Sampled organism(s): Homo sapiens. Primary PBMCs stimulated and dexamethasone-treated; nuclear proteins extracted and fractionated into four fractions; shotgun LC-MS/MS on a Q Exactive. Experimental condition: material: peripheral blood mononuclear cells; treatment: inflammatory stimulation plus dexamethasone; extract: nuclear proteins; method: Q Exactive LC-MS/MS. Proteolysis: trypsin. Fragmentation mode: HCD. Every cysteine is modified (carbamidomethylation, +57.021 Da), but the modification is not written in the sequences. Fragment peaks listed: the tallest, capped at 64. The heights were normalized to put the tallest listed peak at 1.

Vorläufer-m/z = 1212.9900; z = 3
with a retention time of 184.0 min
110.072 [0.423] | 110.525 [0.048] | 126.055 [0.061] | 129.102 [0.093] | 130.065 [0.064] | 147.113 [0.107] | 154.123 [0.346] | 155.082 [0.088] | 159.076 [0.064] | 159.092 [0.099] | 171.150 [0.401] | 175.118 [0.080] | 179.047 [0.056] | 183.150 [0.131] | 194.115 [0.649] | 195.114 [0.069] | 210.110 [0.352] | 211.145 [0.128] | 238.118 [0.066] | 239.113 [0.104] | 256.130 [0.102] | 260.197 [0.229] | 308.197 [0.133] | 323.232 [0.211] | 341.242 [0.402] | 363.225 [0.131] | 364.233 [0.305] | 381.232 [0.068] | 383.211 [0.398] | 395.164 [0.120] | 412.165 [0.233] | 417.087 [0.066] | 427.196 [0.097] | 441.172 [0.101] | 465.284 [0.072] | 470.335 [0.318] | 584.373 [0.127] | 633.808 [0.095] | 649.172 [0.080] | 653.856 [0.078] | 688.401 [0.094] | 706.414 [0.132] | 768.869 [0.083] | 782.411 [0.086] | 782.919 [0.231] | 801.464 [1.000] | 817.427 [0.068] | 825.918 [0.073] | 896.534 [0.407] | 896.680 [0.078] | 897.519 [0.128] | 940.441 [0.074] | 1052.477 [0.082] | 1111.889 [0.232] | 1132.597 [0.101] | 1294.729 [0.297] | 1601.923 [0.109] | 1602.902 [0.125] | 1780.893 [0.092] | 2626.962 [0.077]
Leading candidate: LIHTLDDRTQLWASEPGTPPLPTSLPSQNPILK picked at isotope +1
Confidence in the match: fairly high, 90%
Chemical formula: C164H263N43O50; Monoisotopic mass: 3634.9359 Da; Intensity explained: 43%; Source protein: Serrate RNA effector molecule homolog (SRRT, Q9BXP5); Protein positions: 527-559; Species: Homo sapiens; Neutral mass: 3635.948 Da (M+1 peak); Order not shown by the fragments: L1-H3, L5-L11, W12-A13, E15-T18, P19-L21, P22-L25, P26-Q28, P30-I31
Labelled peaks: y1 (147.113), y2 (260.197), y4 (470.335), y5 (584.373), y8 (896.534), y12 (1294.729), y15 (1601.923), y15++ (801.464), b3 (364.233), b4 (465.284), b11++ (653.856), b13++ (782.411), b14++ (825.918), y1-H2O (129.102), b14-NH3++ (817.427), internal PGT-H2O (238.118), internal PGT (256.130), internal PPL (308.197), Imm-H (110.072), Imm-W (159.092), b13++ M+1 (782.919)